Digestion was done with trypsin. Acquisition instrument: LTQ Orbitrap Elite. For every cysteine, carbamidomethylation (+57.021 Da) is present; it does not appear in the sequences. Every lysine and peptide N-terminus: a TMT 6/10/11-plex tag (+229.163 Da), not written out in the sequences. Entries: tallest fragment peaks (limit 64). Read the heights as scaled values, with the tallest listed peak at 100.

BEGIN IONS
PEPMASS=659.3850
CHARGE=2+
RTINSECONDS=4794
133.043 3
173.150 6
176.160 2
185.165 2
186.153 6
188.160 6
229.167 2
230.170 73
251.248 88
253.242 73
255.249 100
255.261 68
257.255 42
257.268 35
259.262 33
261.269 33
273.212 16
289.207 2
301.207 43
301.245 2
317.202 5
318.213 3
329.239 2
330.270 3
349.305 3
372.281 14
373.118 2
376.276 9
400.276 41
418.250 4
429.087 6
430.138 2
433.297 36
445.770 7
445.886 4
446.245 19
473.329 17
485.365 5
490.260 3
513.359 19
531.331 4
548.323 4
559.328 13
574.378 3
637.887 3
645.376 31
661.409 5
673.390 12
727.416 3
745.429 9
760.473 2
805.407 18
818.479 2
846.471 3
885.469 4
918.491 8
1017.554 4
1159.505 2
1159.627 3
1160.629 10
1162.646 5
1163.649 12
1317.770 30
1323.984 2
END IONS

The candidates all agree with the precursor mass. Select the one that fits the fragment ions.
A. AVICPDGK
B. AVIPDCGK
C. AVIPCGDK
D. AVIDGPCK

Select A (AVICPDGK). Series b and y, matched ions: 12 for A, 9 for B, 8 for C and 7 for D.

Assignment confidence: confident
Interpreted peaks: 376.28 = y1+, 433.30 = y2+, 548.32 = y3+, 645.38 = y4+, 805.41 = y5+, 918.49 = y6+, 1017.55 = y7+, 301.21 = b1+, 400.28 = b2+, 513.36 = b3+, 673.39 = b4+, 885.47 = b6+, 273.21 = a1+, 372.28 = a2+, 485.37 = a3+, 373.12 = internal CPD, 430.14 = internal CPDG, 133.04 = immonium C(cam), 230.17 = cleaved tag